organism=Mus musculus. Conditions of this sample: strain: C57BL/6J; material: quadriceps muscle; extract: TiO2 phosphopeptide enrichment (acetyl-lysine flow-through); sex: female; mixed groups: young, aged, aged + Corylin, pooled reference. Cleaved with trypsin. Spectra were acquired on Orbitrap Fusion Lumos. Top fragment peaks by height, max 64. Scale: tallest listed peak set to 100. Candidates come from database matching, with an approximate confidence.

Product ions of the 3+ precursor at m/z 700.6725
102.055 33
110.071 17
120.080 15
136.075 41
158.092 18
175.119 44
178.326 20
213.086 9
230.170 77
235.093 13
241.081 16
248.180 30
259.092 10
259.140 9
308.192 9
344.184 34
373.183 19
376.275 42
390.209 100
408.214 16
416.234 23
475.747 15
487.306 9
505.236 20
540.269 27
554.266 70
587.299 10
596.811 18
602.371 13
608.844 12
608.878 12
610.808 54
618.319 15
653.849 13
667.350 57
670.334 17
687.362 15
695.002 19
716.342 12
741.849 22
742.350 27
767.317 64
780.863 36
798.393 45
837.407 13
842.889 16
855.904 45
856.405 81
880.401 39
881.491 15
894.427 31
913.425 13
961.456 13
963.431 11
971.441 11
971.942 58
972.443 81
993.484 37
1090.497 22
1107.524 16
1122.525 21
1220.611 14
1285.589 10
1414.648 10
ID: (+229.16)-ADRDQYELLC(+45.99)LDNTR [very high]
Modifications: a TMT 6/10/11-plex tag on the N-terminus and methylthio (MMTS) blocking on C10; Precursor error: -1.0 ppm; Matched intensity: 66%; From protein: Serotransferrin (Tf, Q921I1); Residues whose order the peaks leave open: A1-D2, R3-D4, N13-T14
Ions assigned: y1 175.119 | y3 390.209 | y4 505.236 | y5 618.319 | y6 767.317 | y7 880.401 | y8 993.484 | y9 1122.525 | y10 1285.589 | y13^2 842.889 | b2 416.234 | b4 687.362 | b4^2 344.184 | b5^2 408.214 | b7 1107.524 | b7^2 554.266 | b8 1220.611 | b8^2 610.808 | b9^2 667.350 | b10^2 741.849 | b11^2 798.393 | b12^2 855.904 | y1-NH3 158.092 | y2-NH3 259.140 | y3-NH3 373.183 | b4-NH3 670.334 | b6-NH3 961.456 | b7-NH3 1090.497 | prec-NH3^3 695.002 | Imm-E 102.055 | Imm-Y 136.075 | whole tag 230.170 | b10^2 M+1 742.350 | b12^2 M+1 856.405